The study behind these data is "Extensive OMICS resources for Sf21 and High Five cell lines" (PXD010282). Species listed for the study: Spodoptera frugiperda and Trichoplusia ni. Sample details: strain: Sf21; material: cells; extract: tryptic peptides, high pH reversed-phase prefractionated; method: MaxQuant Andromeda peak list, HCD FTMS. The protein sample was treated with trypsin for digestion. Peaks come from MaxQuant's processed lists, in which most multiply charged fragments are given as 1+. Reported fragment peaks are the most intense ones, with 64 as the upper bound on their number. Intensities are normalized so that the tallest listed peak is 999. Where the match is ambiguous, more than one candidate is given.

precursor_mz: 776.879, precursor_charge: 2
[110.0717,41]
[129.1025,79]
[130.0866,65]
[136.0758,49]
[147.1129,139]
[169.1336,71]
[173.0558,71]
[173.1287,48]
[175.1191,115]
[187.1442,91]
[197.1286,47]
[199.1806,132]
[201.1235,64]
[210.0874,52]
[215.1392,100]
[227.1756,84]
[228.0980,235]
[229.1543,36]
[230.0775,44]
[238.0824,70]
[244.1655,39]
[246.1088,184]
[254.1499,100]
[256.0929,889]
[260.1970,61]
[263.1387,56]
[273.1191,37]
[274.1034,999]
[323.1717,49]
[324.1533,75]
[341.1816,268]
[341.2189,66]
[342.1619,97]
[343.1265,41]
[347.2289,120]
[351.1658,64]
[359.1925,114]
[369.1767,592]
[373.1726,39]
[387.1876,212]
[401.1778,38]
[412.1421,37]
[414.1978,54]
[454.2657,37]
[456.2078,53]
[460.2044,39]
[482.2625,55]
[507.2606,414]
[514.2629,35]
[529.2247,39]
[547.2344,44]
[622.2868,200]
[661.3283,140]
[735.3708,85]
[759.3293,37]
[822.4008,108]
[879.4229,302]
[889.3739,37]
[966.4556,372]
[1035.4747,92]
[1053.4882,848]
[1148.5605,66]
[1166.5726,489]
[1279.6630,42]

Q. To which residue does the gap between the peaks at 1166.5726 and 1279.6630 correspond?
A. The gap equals 113.0904 and corresponds to leucine or isoleucine (L/I), which has a residue mass of 113.0841.

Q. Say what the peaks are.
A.
- b3+, 274.1034
- b3-H2O+, 256.0929
- y10+, 1053.4882
- b4-H2O+, 369.1767
- y11+, 1166.5726
- y4+, 507.2606
- y9+, 966.4556
- y8+, 879.4229
- b4+, 387.1876
- y5+, 622.2868
- a3+, 246.1088
- y1+, 147.1129
- internal IL-CO, 199.1806
- y3+, 347.2289
- a4+, 359.1925
- y7+, 822.4008
- internal TI, 215.1392
- y10-H2O+, 1035.4747
- internal TI-CO, 187.1442
- y6+, 735.3708
- internal IL, 227.1756
- y1-H2O+, 129.1025
- b2+, 173.0558
- y11-H2O+, 1148.5605
- y1-NH3+, 130.0866
- internal LS, 201.1235
- y2+, 260.1970
- b5-H2O+, 482.2625
- internal LS-CO, 173.1287
- internal TI-H2O, 197.1286
- y12+, 1279.6630
- internal GSLD, 373.1726

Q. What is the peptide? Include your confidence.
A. DGTILSSGSLDC[Carbamidomethyl]SIK, 99%

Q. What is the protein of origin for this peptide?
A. Transcription initiation factor TFIID subunit 5 (LOC118273297, A0A2H1X0B5, Spodoptera frugiperda), residues 575 to 589.